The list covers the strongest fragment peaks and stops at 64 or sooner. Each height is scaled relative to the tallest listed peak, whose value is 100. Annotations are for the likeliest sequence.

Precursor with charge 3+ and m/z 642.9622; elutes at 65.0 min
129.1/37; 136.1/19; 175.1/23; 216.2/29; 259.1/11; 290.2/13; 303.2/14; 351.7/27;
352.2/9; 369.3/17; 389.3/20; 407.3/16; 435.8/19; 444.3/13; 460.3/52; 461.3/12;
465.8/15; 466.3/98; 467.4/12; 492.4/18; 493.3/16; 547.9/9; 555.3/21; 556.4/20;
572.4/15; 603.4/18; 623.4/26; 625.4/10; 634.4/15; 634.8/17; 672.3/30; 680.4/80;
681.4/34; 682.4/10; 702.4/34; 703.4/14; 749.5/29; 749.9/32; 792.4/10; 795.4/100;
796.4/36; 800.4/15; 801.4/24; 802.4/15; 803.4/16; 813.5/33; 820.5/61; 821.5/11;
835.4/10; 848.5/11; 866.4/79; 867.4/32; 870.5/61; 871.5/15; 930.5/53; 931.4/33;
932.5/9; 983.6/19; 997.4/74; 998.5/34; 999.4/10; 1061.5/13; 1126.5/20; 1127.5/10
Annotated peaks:
136.1,imm Y
175.1,y1
259.1,b2
290.2,y2
351.7,b7 2+
389.3,y3
460.3,y4
461.3,y4 M+1
465.8,b9 2+
555.3,b6
623.4,y5
680.4,y6
681.4,y6 M+1
702.4,b7
703.4,b7 M+1
795.4,y7
796.4,y7 M+1
801.4,b8
802.4,b8 M+1
866.4,y8
867.4,y8 M+1
930.5,b9
931.4,b9 M+1
997.4,y9
998.5,y9 M+1
1061.5,b10
1126.5,y10
1127.5,y10 M+1
First choice: (+43.01)-SKPGAAM(+15.99)VEMADGYAVDR - 55%

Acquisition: The sample derives from Homo sapiens. Protease for the digest: trypsin. Spectra from Orbitrap Fusion Lumos, fragmentation method HCD. Fragment masses are of low resolution, good to about 0.5 m/z.